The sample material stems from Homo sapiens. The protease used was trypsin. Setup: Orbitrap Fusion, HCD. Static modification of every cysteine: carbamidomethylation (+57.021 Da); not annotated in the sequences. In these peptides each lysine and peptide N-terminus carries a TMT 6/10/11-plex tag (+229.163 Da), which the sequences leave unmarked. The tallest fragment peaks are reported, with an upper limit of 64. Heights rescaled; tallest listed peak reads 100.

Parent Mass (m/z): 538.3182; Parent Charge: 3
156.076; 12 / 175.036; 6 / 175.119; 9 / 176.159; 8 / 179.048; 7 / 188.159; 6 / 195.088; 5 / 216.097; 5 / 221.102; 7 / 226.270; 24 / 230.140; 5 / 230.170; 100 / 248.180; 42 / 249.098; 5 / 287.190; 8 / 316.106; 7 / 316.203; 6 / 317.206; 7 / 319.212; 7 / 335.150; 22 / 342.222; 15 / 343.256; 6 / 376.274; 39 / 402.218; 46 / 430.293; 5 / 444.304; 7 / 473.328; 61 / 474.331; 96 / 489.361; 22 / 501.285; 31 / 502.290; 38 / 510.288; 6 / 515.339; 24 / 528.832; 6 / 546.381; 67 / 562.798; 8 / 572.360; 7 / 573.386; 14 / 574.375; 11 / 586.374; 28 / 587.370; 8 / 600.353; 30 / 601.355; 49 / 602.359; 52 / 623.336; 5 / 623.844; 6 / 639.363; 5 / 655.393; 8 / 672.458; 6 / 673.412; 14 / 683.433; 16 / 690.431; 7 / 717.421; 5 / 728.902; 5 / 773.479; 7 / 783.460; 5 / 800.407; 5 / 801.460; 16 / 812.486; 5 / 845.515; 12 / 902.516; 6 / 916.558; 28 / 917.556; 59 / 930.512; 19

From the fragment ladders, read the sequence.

For the precursor at m/z 538.3182 in charge state 3+, the neutral mass is 1611.933 Da.

y series, C-terminal residue first, counted from water plus a proton (19.018):
y1 376.274: +357.256 = K(+229.16)
y2 489.361: +113.087 = L/I
y3 546.381: +57.020 = G
y4 683.433: +137.052 = H
y5 812.486: +129.053 = E
MH+ exceeds the last y ion by 800.45, corresponding to residues not identified by this step

Take a proton (1.007) as the start and read the b series from the N-terminus:
b1 343.256: +342.249 = L/I with the terminal +229.16
b2 444.304: +101.048 = T
b3 515.339: +71.035 = A
b4 586.374: +71.035 = A
b5 673.412: +87.038 = S
b6 801.460: +128.048 = Q
b7 930.512: +129.052 = E

The peptide comes out as ITAASQEHGLK, calculated mass 1611.935 Da. The ladders do not distinguish L from I.

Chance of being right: 99%
Peak assignments: 376.274: y1+, 489.361: y2+, 546.381: y3+, 683.433: y4+, 342.222: y4++, 812.486: y5+, 343.256: b1+, 444.304: b2+, 515.339: b3+, 586.374: b4+, 673.412: b5+, 801.460: b6+, 930.512: b7+, 562.798: b9++, 655.393: b5-H2O+, 783.460: b6-H2O+, 902.516: a7+, 230.170: tag ion